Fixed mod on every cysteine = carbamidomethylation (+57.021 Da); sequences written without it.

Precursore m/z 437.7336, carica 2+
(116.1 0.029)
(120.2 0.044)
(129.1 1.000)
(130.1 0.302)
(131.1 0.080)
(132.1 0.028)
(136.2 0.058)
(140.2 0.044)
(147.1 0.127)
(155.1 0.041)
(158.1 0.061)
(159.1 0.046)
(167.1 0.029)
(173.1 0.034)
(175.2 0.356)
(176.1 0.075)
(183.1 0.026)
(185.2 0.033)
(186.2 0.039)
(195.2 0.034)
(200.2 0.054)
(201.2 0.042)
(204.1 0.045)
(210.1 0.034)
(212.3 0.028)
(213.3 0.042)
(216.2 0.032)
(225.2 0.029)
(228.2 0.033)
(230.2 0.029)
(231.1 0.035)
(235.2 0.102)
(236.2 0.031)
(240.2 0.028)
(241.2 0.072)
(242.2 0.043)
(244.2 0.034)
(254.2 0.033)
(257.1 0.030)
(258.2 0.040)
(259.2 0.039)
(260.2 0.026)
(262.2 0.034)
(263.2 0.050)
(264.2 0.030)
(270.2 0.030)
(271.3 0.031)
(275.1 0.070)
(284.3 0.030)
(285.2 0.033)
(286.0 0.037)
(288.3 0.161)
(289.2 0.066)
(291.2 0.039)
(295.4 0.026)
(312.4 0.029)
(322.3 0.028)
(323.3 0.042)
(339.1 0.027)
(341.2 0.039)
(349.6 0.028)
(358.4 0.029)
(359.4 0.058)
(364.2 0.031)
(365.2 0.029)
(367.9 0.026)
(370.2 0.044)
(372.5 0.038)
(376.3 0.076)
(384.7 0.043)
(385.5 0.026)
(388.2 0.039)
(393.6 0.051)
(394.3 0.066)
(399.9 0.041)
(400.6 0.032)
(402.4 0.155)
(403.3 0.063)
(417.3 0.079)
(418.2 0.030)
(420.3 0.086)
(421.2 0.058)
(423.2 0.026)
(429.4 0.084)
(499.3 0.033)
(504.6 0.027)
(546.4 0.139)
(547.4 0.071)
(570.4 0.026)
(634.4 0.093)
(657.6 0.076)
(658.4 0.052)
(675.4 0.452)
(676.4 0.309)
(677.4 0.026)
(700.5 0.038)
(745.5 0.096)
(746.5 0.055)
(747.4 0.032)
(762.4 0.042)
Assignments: 175.2 is y1+, 288.3 is y2+, 417.3 is y3+, 546.4 is y4+, 675.4 is y5+, 402.4 is y6++, 200.2 is b2+, 700.5 is b6+, 183.1 is b2-NH3+, 418.2 is y3+ isotope
Putative peptide: AKEEELR [very likely, 90%]
Modified residues: none; Chemical formula: C36H63N11O14; Monoisotopic mass: 873.4556 Da; Bonds covered: 6 of 6

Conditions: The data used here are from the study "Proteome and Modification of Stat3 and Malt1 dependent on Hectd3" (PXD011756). Species: Homo sapiens. The study asks whether the E3 ubiquitin ligase Hectd3 polyubiquitinates Stat3 and Malt1, which drive pathogenic Th17 cells in a mouse model of multiple sclerosis. HEK293T cells were co-transfected with HA-ubiquitin and Flag-Stat3 or Flag-Malt1A, with or without Xpress-Hectd3. Flag immunoprecipitates were analysed by LC-MS/MS to map ubiquitinated lysines. Sample details: strain: HEK293T; material: cells; treatment: Xpress-Hectd3 co-transfection; bait: Flag-Stat3 with HA-ubiquitin; extract: anti-Flag immunoprecipitation. Protease: trypsin. Fragment spectra were generated by HCD and measured on LTQ FT. The fragment scans are low resolution (about ±0.5 m/z).